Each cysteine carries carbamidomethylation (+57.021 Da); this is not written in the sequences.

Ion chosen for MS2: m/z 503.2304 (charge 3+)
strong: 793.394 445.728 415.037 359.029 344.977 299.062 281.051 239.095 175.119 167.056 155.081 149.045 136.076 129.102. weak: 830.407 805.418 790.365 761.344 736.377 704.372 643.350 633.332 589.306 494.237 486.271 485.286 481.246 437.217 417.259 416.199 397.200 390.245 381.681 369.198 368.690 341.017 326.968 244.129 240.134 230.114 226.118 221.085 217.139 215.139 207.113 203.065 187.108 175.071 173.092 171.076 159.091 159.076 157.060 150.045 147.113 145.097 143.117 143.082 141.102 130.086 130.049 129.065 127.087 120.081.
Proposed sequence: DSGEWQTAGADSKR
ID confidence: good, 90%
Modified residues: none | Formula: C61H94N20O25 | Calculated mass: 1506.6699 Da | Mass error: -0.3 ppm | Bond coverage: 6 of 13 | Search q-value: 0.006 | Protein match: Ntf2 and rrm domain containing protein (SEUCBS140593_000300, A0ABP0ANN9) | Precursor neutral mass: 1506.669 Da
Annotated peaks:
| m/z | ion |
|---|---|
| 159.09 | imm W |
| 175.07 | a2 |
| 175.12 | y1 |
| 203.07 | b2 |
| 390.25 | y3 |
| 633.33 | y6 |
| 704.37 | y7 |
| 805.42 | y8 |

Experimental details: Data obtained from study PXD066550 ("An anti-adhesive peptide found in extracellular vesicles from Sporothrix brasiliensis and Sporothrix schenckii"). The sample was sourced from Sporothrix sp. The digesting enzyme was trypsin. Spectra were recorded on Orbitrap Exploris 480 using HCD fragmentation.